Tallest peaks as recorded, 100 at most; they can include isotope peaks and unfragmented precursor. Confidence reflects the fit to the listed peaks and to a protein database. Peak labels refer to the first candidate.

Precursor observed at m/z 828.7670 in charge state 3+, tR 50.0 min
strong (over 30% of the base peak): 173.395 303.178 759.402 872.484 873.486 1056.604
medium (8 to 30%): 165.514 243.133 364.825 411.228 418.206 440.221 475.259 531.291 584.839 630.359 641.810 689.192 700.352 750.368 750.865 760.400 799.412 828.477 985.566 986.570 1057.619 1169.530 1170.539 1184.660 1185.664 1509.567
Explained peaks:
mz,ion
303.18,y2 +QR
418.21,y3 +D
531.29,y4 +I
630.36,y5 +V
759.40,y6 +E
872.48,y7 +I
985.57,y8 +L
1056.60,y9 +A
1184.66,y10 +Q
243.13,b2 +LE
700.35,b7
799.41,b8 +V
411.23,b4-H2O
1169.53,b12-H2O
760.40,y6 13C
873.49,y7 13C
986.57,y8 13C
1170.54,b12-H2O 13C
1185.66,y10 13C
Top candidate: LESVDGVVDEGSIQALIEVIDQR - near certain
PTMs: none
Mass error: +1.5 ppm
Bonds covered: 12 of 22
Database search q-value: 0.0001
Protein: Phenylalanine--tRNA ligase beta subunit (pheT, A0A0D8FSR6)
Organism: Ferrimicrobium acidiphilum

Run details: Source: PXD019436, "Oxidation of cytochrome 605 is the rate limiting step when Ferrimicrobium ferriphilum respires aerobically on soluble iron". Biological source: Ferrimicrobium acidiphilum DSM 19497. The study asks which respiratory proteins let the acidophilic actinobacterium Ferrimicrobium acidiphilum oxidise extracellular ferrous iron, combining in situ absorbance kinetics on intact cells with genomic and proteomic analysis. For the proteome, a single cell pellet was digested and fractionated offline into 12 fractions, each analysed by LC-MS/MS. Experimental condition: run type: fraction series; strain: DSM 19497; material: cells; fraction: basic reverse phase fraction 10. The protease used was trypsin. How were the spectra acquired? On Orbitrap Fusion, using HCD.